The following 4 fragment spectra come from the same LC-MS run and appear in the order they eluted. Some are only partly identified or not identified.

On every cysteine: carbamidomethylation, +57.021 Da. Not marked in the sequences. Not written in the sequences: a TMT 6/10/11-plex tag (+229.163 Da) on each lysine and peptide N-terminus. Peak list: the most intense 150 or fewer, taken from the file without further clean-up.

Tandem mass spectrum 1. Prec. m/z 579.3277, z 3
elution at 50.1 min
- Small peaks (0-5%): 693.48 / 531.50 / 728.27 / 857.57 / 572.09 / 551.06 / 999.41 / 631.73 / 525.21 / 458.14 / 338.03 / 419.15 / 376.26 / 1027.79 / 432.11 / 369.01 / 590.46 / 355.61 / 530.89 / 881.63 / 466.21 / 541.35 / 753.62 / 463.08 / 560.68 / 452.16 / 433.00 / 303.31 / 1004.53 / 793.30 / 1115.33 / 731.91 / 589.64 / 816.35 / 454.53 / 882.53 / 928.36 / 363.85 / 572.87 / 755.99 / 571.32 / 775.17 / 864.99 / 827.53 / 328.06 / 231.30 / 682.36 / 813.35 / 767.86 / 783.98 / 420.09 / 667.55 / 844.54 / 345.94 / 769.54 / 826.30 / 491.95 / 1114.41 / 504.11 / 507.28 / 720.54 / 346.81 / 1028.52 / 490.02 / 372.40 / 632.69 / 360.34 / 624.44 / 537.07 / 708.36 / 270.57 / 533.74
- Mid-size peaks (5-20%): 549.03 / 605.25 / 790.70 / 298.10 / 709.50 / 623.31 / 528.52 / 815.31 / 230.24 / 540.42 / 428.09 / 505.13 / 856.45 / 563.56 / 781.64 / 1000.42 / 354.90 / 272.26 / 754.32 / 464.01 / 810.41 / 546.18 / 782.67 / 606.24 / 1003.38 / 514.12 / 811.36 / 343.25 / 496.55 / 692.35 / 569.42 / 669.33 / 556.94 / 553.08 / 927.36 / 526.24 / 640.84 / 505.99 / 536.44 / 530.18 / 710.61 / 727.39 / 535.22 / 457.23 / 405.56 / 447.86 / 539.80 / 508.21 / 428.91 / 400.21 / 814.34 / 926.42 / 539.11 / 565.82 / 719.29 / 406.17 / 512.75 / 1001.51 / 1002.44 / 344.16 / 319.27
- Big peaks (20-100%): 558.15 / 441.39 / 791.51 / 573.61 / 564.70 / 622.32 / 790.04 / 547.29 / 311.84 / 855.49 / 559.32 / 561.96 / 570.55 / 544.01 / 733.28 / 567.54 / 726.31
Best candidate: GLGTPAEATSPPRPR - very strong
Peaks accounted for: b10++ or b4 (558.15), y8++ (441.39), parent-H2O+++ (573.61), y5 (622.32), y5++ (311.84), b7 (855.49), b13++ (733.28), b6 (726.31), b10-H2O++ (549.03), y5-NH3 (605.25), y6 (709.50), y5 isotope (623.31), y3 or b7++ (428.09), b7 isotope (856.45), b14++ (781.64), y2 (272.26), b8++ (464.01), y7 (810.41), b9++ (514.12), y6 isotope (710.61), b6 isotope (727.39), b3 (457.23), b2 (400.21), b8 (926.42), y4 (525.21)

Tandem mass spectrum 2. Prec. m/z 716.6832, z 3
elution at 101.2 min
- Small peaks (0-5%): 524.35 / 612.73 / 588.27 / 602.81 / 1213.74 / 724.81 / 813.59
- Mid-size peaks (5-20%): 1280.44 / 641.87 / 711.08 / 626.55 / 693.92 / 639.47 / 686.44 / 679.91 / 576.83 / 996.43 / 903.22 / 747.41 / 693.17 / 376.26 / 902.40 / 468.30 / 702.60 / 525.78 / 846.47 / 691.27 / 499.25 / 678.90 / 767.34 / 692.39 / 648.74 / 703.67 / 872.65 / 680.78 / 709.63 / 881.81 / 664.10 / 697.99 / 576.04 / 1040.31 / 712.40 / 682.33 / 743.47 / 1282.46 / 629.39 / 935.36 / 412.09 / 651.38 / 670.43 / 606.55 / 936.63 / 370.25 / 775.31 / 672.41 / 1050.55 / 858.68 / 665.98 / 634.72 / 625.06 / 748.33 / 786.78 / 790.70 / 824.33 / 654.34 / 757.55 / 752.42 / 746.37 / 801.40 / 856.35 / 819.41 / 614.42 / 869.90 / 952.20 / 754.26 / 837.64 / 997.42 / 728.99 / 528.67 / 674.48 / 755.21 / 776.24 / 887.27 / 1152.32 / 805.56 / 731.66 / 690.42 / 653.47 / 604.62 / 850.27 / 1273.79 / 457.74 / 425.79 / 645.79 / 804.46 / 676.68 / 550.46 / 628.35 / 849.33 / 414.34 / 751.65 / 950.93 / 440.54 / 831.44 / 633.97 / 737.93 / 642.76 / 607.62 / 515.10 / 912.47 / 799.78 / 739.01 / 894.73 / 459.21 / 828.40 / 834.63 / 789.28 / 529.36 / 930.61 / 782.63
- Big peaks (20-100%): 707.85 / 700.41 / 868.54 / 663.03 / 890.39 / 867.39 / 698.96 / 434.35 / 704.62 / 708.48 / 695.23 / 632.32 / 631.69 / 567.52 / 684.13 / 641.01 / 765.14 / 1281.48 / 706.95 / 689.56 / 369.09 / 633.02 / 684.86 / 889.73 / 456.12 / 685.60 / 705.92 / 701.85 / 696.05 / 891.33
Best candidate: MSLQVM(+15.99)DTEPEGQSPPR via the M+1 peak - moderate; or M(+15.99)SLQVMDTEPEGQSPPR via the M+1 peak - very weak
Too few site-determining ions to place the modification firmly.
Peaks accounted for, taking the likeliest candidate: b14++ (890.39), y8 (867.39), y8++ (434.35), b9-H2O++ (631.69), b9++ or y6 (641.01), b10++ (689.56), y3 (369.09), y4 (456.12), b9 (1280.44), y9 (996.43), b13++ (846.47), b6 (935.36), y3 isotope (370.25), b7 (1050.55), y9 isotope (997.42)

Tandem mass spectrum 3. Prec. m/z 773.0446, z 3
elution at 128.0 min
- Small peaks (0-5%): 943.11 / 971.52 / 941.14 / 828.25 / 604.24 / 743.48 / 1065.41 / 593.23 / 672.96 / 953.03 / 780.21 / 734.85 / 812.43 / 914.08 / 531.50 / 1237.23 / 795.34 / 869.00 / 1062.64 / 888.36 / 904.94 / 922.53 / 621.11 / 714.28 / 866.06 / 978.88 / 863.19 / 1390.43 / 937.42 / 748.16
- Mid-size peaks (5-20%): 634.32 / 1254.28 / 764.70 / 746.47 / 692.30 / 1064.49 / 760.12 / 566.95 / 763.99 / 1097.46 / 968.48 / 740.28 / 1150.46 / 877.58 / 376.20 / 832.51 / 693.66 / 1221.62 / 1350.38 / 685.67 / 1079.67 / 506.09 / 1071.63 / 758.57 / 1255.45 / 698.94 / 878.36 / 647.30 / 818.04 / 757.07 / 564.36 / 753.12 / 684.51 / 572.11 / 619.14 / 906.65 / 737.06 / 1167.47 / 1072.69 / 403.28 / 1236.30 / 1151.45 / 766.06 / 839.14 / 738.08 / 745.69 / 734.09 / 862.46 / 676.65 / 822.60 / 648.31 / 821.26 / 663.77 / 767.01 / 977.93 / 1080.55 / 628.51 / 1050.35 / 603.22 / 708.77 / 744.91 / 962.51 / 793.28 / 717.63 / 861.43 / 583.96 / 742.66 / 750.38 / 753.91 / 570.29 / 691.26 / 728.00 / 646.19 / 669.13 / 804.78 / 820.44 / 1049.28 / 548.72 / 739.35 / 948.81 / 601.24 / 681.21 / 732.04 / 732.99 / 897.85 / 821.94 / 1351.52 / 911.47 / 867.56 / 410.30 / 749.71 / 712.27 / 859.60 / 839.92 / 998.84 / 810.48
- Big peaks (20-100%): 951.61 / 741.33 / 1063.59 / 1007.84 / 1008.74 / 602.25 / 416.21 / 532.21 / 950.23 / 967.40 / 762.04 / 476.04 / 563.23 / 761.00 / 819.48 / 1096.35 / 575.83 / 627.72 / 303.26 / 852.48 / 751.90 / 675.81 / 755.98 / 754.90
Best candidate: YLQGQMISAEDCEFIQR - very strong
Peaks accounted for: b14++ (951.61), b7 (1063.59), b15++ (1007.84), b9-H2O++ (602.25), y3 (416.21), b7++ (532.21), b6 or y7-NH3 (950.23), y7 (967.40), y4 (563.23), b5 (819.48), y8 (1096.35), y10++ (627.72), y2 (303.26), y6 (852.48), b3 (634.32), y5 (692.30), b7 isotope (1064.49), b8-H2O++ (566.95), y8 isotope (1097.46), y7 isotope (968.48), b8 or y9-NH3 (1150.46), b9 (1221.62), b2 (506.09), y4 isotope (564.36), y11++ (684.51), y15++ (906.65), y9 (1167.47), b4 (691.26), b5 isotope (820.44)

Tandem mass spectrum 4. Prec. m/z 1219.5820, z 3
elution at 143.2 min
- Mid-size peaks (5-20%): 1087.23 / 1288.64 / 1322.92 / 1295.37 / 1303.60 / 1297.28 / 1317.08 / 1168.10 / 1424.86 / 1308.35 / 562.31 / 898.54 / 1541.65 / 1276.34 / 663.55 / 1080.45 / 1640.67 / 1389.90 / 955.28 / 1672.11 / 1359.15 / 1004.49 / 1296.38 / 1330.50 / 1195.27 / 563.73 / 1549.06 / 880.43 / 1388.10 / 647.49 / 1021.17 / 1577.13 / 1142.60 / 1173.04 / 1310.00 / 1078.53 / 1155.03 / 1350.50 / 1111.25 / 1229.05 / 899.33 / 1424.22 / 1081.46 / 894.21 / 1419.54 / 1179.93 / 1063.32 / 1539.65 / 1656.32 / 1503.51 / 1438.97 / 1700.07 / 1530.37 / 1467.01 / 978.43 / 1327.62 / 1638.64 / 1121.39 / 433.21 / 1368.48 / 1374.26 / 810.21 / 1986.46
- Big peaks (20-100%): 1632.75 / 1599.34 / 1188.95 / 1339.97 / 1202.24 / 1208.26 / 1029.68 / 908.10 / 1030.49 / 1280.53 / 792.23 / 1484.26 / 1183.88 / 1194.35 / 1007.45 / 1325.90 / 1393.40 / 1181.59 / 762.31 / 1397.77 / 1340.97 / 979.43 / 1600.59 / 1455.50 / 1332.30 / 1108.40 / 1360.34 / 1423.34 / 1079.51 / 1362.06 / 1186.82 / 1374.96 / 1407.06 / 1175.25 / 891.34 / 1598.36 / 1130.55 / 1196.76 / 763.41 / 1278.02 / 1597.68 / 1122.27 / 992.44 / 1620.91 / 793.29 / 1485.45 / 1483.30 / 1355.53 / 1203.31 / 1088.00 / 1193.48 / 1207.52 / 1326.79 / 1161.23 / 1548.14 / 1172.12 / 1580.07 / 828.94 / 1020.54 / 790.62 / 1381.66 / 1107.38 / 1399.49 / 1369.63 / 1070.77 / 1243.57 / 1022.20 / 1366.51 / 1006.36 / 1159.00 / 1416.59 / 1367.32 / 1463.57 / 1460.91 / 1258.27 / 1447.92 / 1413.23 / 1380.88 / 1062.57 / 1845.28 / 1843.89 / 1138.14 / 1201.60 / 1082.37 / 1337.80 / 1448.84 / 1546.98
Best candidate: QTSTDPFTTSSTDPFSASSNSSNTSVETWK via the M+1 peak - moderate; or QTSTDPFTTSSTDPFSASSN(+0.98)SSNTSVETWK - very weak
Either deamidation, or the instrument picked a heavier isotope.
Peaks accounted for, taking the likeliest candidate: y28++ (1599.34), b21++ (1188.95), b24++ (1339.97), b9 (1208.26), y17++ (1029.68), y9 (1280.53), y4 (792.23), y23++ (1325.90), b5 (762.31), y7 (1079.51), y5 (891.34), y4 isotope (793.29), b19++ (1088.00), y8 (1193.48), b8 (1107.38), b7 (1006.36), y11-H2O (1463.57), y25++ (1447.92), b10 (1295.37), y2 (562.31), y7 isotope (1080.45), b29++ or y29-H2O++ (1640.67), b10 isotope (1296.38), y10-NH3 (1350.50), y6 (978.43), y13-NH3 (1638.64)

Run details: The study's record names Homo sapiens and Mus musculus. Urea lysis, reduction/alkylation, methanol-chloroform precipitation, LysC/trypsin digestion, TMT10-plex labelling, basic-pH reversed-phase fractionation (12 fractions), nanoLC C18 with SPS-MS3 on an Orbitrap Fusion. The enzyme used for digestion was trypsin. The technique used to fragment the peptides was CID. Low-resolution MS/MS; allow 0.5 m/z on fragment masses.